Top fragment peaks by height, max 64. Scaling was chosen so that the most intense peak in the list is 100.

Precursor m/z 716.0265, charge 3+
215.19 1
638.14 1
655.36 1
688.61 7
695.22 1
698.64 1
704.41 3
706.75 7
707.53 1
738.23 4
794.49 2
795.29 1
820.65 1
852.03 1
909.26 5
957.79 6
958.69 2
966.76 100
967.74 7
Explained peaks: y13++ (688.61); y14++ (738.23); y17++ (909.26); y18++ (966.76)
Assignment: TIDNDLVTTDHTPGYGSVIK, 0.90
Modified residues: none
Theoretical neutral mass: 2145.0590 Da
Intensity explained: 76%

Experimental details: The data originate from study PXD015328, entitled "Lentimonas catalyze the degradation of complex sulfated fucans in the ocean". Sample conditions: organism: Lentimonas sp; material: cells; extract: soluble proteins, in-gel tryptic digest. Proteins were subjected to digestion with trypsin. Mass spectrometer: LTQ Orbitrap. Fragmentation method: CID. Fragment m/z values are accurate only to about 0.5.